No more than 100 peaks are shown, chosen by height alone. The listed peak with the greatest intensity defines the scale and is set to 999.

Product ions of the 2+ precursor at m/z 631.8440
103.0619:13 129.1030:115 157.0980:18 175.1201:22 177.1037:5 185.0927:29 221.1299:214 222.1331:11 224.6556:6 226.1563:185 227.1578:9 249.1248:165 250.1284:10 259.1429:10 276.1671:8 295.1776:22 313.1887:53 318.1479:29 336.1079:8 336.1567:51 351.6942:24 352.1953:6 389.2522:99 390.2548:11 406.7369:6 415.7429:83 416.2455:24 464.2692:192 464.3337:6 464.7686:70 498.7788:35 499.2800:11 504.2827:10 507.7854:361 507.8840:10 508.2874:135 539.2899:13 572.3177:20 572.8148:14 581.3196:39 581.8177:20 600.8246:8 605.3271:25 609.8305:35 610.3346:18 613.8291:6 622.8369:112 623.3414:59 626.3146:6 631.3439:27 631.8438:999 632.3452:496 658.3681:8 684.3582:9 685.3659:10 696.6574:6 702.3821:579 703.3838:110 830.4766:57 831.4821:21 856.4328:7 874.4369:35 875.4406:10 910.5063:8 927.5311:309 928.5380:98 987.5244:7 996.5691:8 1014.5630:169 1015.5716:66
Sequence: TFSPKPTDITR - very high, 99%
PTMs: none
Calculated monoisotopic mass: 1261.6667 Da
Share of listed intensity explained: 94%
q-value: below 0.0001
Neutral mass: 1261.673 Da
Order not shown by the fragments: none
Peaks accounted for:
175.12 y1
276.17 y2
389.25 y3
504.28 y4
605.33 y5
702.38 y6
351.69 y6^2
830.48 y7
415.74 y7^2
927.53 y8
464.27 y8^2
1014.56 y9
507.79 y9^2
581.32 y10^2
249.12 b2
336.16 b3
874.44 b8
987.52 b9
259.14 y2-NH3
406.74 y7-H2O^2
910.51 y8-NH3
498.78 y9-H2O^2
572.32 y10-H2O^2
318.15 b3-H2O
856.43 b8-H2O
221.13 a2
622.84 precursor-H2O^2
631.84 precursor^2
157.10 int. SP-CO
185.09 int. SP
226.16 int. PK
295.18 int. SPK-H2O
313.19 int. SPK
222.13 a2 13C
227.16 int. PK 13C
250.13 b2 13C
352.20 y6^2 13C
390.25 y3 13C
416.25 y7^2 13C
464.77 y8^2 13C
499.28 y9-H2O^2 13C
508.29 y9^2 13C
572.81 y10-H2O^2 13C
581.82 y10^2 13C
623.34 precursor-H2O^2 13C
632.35 precursor^2 13C
703.38 y6 13C
831.48 y7 13C
875.44 b8 13C
928.54 y8 13C
1015.57 y9 13C

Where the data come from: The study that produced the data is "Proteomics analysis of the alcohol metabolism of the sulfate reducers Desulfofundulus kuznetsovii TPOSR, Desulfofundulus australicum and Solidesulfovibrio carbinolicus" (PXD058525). Sample details: material: cells; genotype: wild type; treatment: electron donor: ethanol; dose: 20 mM; medium: sulfate basal medium with cobalt and vitamin B12; time: mid-exponential phase. Digestion enzyme: trypsin. Fragmentation was carried out by HCD, with Orbitrap Exploris 480 as the instrument.